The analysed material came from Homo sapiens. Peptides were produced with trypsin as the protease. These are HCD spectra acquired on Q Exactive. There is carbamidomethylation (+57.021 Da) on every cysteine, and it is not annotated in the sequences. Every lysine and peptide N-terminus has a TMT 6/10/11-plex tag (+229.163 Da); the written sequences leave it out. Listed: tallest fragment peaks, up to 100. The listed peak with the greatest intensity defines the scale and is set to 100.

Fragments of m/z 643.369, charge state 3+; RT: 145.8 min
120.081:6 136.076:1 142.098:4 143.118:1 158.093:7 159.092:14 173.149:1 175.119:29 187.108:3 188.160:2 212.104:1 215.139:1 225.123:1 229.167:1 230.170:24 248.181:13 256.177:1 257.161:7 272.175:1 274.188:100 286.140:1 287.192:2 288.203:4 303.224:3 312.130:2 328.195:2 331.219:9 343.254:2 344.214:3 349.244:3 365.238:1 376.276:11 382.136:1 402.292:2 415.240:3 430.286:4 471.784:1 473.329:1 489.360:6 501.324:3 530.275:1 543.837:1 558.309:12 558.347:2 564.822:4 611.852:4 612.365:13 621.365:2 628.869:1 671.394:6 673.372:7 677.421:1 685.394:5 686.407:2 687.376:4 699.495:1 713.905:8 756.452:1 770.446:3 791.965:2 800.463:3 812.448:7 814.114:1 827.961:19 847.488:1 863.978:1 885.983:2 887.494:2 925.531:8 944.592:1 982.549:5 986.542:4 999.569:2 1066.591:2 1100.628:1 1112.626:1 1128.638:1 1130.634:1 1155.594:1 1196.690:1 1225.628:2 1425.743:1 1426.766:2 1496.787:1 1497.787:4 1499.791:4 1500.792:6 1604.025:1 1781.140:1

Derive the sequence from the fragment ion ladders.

The precursor ion at m/z 643.369 carries charge 3+, so its neutral mass is 1927.085 Da.

The y ions, taken from the C-terminus, build up from water plus a proton (19.018):
y1 175.119: +156.101 = R
y2 274.188: +99.069 = V
y 687.376: +413.188 = a gap, not read here
y 800.463: +113.087 = L/I
y 986.542: +186.079 = W
From the final y ion to the full peptide (MH+): 941.55 = a gap, not read here

The b series is read from the N-terminus and starts from a proton (1.007):
b1 331.219: +330.212 = T with the terminal +229.16
b2 430.286: +99.067 = V
b3 501.324: +71.038 = A
b4 558.347: +57.023 = G
b5 673.372: +115.025 = D
b 1128.638: +455.266 = a gap, not read here

The complement of y 986.542 lies 269.19 from b 673.372: a gap, perhaps L/I + R

What the steps support is TVAGD[gap 269.19]WL[gap 413.188]VR; they leave the rest open. L stands for leucine or isoleucine, which have the same mass.

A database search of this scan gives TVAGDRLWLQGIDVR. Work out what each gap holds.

- RL: calculated 269.185, observed 269.19
- QGID: calculated 413.191, observed 413.188
The whole peptide comes to 1927.084 Da, against 1927.085 measured.

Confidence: 99%
Explained peaks:
m/z 158.093: y1-NH3
m/z 159.092: W immonium
m/z 175.119: y1
m/z 230.170: whole tag
m/z 256.177: y2-H2O
m/z 257.161: y2-NH3
m/z 274.188: y2
m/z 286.140: internal GID
m/z 303.224: a1
m/z 331.219: b1
m/z 402.292: a2
m/z 415.240: b6^2
m/z 430.286: b2
m/z 471.784: b7^2
m/z 473.329: a3
m/z 501.324: b3
m/z 558.347: b4
m/z 564.822: b8^2
m/z 612.365: b9-H2O^2
m/z 621.365: b9^2
m/z 673.372: b5
m/z 685.394: b10^2
m/z 687.376: y6
m/z 713.905: b11^2
m/z 770.446: b12^2
m/z 800.463: y7
m/z 812.448: b6-NH3
m/z 827.961: b13^2
m/z 925.531: b7-NH3
m/z 986.542: y8
m/z 1128.638: b8